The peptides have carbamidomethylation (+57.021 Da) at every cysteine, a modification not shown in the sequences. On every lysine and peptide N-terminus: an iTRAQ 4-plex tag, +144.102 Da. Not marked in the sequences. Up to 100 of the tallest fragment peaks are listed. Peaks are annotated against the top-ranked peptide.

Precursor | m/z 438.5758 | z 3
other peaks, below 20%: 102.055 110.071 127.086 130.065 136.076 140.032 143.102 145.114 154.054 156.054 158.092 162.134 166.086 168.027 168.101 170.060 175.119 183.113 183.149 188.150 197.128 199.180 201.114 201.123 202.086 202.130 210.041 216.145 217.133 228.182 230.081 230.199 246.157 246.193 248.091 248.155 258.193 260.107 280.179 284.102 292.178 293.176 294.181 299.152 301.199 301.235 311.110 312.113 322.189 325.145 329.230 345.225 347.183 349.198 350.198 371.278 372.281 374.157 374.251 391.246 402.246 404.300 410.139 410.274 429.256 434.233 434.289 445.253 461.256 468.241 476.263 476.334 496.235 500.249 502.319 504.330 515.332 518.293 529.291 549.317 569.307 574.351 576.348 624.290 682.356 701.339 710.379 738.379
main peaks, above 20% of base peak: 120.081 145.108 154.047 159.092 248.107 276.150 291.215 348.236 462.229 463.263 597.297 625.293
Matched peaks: [(291.215, "y1"), (348.236, "y2"), (463.263, "y3"), (576.348, "y4"), (276.150, "b1"), (462.229, "b2"), (625.293, "b3"), (738.379, "b4"), (445.253, "y3-18"), (248.155, "a1"), (434.233, "a2"), (597.297, "a3"), (710.379, "a4"), (136.076, "immonium Y"), (159.092, "immonium W"), (145.108, "whole tag")]
Suggested sequence: MWYLLDGK, 99%
Modifications: only the fixed ones
Elemental formula: C57[13C]6H96N12[15N]2O14S
Calculated monoisotopic mass: 1312.7093 Da
Error: -2.8 ppm
Bonds covered: 7 of 7
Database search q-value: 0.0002
Protein match: Large ribosomal subunit protein uL13m (Mrpl13, Q9D1P0)
Location: 17-24
Taxon: Mus musculus

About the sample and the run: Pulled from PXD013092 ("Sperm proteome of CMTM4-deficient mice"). Species of origin: Mus musculus. Recorded for this sample: material: sperm; itraq mix: Cmtm4 knockout and wild type. Proteolytic enzyme: trypsin. Which instrument? Q Exactive.